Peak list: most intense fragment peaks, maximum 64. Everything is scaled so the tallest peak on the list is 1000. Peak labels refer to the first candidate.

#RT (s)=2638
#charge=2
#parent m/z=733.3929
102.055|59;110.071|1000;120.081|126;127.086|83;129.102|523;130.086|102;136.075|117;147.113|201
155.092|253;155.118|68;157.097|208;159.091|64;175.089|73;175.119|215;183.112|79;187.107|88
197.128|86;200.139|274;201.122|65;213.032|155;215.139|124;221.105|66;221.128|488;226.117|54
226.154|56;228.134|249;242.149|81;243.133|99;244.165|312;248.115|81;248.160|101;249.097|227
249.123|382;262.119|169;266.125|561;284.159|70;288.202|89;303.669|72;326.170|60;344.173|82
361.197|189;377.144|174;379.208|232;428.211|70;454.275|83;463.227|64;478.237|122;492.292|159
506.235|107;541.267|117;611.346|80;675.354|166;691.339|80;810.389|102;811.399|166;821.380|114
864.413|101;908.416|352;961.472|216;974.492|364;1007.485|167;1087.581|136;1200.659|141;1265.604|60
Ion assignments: 147.113 -> y1+ | 248.160 -> y2+ | 691.339 -> y5+ | 974.492 -> y7+ | 1087.581 -> y8+ | 1200.659 -> y9+ | 266.125 -> b2+ | 379.208 -> b3+ | 492.292 -> b4+ | 129.102 -> y1-H2O+ | 130.086 -> y1-NH3+ | 248.115 -> b2-H2O+ | 249.097 -> b2-NH3+ | 361.197 -> b3-H2O+ | 102.055 -> immonium E | 110.071 -> immonium H | 159.091 -> immonium W
Best hit: HQILPK(cm)EQWTK (confidence 75%)
Observed mass: 1464.771 Da

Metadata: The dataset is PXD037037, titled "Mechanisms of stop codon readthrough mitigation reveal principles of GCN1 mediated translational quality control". Species listed for the study: Caenorhabditis elegans and Homo sapiens. Protease for the digest: trypsin. Instrument used: Q Exactive HF. Fragmentation used: HCD.